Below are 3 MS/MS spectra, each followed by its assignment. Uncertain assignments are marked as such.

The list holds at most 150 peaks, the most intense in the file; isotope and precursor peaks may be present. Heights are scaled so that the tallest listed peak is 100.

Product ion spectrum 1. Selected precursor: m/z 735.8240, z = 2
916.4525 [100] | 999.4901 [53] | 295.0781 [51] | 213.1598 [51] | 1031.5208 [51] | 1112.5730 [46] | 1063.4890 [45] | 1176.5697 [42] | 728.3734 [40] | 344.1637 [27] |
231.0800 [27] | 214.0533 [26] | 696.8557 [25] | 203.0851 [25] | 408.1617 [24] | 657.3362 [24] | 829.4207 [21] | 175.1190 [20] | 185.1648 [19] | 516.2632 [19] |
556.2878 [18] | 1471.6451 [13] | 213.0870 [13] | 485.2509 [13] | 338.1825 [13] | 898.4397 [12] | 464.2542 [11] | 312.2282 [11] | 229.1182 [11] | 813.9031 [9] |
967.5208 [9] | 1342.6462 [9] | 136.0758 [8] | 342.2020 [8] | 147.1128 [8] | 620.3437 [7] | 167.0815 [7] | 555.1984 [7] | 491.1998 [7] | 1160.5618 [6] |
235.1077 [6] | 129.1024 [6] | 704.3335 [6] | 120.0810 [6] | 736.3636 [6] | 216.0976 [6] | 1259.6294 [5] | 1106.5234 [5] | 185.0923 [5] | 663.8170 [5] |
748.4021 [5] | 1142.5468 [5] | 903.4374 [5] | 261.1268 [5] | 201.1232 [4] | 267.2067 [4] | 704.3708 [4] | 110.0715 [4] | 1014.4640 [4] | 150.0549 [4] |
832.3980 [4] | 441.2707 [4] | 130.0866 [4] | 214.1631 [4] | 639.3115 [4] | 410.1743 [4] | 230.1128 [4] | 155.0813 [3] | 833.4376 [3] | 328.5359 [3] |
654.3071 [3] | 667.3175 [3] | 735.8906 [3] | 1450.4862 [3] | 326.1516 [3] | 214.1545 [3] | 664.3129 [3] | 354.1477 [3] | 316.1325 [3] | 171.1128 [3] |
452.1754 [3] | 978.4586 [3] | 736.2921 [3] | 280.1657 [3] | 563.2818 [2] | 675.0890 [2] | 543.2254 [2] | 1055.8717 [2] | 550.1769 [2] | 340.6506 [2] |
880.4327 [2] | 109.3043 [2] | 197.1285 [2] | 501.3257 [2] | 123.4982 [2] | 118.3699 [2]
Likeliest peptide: M[+31.9898]MLM[+15.9949]STATAFYR, 45%; or MM[+31.9898]LM[+15.9949]STATAFYR, 40%
The site of the modification is ambiguous.
Fragment matches, taking the likeliest candidate:
- immonium F, 120.0810
- immonium Y, 136.0758
- y1, 175.1190
- b2, 295.0781
- y2, 338.1825
- b3, 408.1617
- y3, 485.2509
- b4-CH4SO, 491.1998
- b4, 555.1984
- y4, 556.2878
- y11 2+, 654.3071
- y5, 657.3362
- y6, 728.3734
- y7, 829.4207
- y8-H2O, 898.4397
- y8, 916.4525
- y9-CH4SO, 999.4901
- y9, 1063.4890
- y10-CH4SO, 1112.5730
- y10, 1176.5697

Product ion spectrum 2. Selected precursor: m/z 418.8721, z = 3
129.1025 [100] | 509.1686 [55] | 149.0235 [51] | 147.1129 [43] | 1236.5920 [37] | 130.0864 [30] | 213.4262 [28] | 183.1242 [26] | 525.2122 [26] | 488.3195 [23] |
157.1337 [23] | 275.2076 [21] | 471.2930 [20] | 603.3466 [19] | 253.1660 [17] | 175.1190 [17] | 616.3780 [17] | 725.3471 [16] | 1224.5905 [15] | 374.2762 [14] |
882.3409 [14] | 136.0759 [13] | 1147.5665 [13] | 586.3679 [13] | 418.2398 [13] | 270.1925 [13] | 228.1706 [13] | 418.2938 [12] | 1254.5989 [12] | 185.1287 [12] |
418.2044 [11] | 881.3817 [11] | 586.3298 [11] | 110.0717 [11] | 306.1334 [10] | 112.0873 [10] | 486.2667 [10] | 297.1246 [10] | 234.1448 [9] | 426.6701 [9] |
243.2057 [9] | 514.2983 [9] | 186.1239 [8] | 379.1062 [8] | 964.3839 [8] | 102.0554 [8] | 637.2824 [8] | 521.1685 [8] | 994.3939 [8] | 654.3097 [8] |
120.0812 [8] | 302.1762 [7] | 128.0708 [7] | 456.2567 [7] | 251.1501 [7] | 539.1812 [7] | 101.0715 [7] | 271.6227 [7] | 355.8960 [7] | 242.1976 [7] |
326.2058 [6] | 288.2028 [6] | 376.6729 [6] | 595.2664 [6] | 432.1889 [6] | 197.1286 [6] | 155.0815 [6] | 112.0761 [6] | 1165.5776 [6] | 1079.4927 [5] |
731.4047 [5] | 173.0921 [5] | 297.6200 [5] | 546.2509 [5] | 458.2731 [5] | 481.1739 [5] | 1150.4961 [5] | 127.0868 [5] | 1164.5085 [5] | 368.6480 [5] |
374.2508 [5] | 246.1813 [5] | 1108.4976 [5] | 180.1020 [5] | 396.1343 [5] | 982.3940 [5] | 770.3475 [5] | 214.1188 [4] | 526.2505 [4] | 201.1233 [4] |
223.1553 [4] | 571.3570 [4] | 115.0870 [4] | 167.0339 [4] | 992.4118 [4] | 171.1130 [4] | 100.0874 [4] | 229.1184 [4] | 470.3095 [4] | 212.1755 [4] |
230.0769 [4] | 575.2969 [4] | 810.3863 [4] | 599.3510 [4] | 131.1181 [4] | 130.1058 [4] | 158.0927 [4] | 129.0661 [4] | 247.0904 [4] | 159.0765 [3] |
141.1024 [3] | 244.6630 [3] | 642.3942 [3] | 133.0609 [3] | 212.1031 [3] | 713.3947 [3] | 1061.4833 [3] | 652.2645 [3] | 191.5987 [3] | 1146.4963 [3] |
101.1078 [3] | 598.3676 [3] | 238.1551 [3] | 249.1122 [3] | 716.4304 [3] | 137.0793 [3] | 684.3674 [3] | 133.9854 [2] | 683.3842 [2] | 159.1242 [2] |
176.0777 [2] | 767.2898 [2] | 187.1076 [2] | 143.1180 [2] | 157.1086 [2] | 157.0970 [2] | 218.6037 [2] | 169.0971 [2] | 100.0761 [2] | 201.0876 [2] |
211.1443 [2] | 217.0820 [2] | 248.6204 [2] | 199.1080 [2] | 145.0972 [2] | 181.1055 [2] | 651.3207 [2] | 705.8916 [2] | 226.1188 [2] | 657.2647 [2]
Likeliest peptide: LRSEIDNVKK with an iron(III) ion in place of three protons (+52.911 Da) (unlocalised), 90%
Fragment matches:
- immonium K, 101.1078
- immonium R-NH3, 112.0873
- b2-NH3 2+, 127.0868
- y1-H2O, 129.1025
- y1-NH3, 130.0864
- y1-H2O 13C, 130.1058
- y1, 147.1129
- a2, 242.1976
- y4 2+, 244.6630
- b2-NH3, 253.1660
- b2, 270.1925
- y2, 275.2076
- y5 2+, 302.1762
- y3, 374.2762
- y4-H2O, 470.3095
- y4-NH3, 471.2930
- y4, 488.3195
- b4-H2O, 521.1685
- b4, 539.1812
- y5, 603.3466
- b5, 652.2645
- y6, 716.4304
- b6, 767.2898
- b9, 1108.4976
- parent, 1254.5989

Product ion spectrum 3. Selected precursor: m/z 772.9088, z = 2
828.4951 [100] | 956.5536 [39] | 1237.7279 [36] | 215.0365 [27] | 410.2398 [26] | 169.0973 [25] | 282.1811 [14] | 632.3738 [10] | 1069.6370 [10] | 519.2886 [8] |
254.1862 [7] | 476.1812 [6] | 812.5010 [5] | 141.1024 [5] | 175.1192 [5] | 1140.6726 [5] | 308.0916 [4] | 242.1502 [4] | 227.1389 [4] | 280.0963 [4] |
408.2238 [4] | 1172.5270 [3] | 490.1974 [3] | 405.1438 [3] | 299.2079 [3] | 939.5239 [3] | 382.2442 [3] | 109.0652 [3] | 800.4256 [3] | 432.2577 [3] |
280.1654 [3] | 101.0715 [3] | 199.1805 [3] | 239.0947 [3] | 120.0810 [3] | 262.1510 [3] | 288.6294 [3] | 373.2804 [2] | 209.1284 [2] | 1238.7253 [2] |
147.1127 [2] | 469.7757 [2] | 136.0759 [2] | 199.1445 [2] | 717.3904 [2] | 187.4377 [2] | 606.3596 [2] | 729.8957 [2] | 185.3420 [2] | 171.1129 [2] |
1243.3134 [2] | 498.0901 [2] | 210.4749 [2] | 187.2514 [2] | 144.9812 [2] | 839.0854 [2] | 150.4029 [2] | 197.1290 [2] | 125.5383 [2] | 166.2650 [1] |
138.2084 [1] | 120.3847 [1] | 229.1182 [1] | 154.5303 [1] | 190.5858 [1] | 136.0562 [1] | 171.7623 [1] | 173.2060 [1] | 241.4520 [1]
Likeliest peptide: C[+47.9847]GVPAIQPVLSGLSR, 85%
Mass error: +0.1 ppm | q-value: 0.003
Fragment matches:
- immonium Q, 101.0715
- int(PA-CO), 141.1024
- int(PA), 169.0973
- int(GL), 171.1129
- y1, 175.1192
- int(VP), 197.1290
- int(IQ), 242.1502
- y2, 262.1510
- a3, 280.0963
- int(PAI), 282.1811
- b3, 308.0916
- b4, 405.1438
- int(PAIQ), 410.2398
- y4, 432.2577
- y9-H2O 2+, 469.7757
- b5, 476.1812
- y5, 519.2886
- int(PAIQPV), 606.3596
- y6, 632.3738
- y8, 828.4951
- y9-NH3, 939.5239
- y9, 956.5536
- y10, 1069.6370
- y11, 1140.6726
- y12, 1237.7279
- y12 13C, 1238.7253

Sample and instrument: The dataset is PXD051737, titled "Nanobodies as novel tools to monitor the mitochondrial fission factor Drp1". The sample was taken from Homo sapiens. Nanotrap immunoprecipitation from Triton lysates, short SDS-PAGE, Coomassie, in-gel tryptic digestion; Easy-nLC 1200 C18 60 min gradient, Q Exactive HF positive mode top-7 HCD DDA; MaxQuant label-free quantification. Proteolysis was carried out with trypsin. Instrument = Q Exactive HF. Processing: isotope clusters collapsed and converted to charge 1; other peaks left as measured.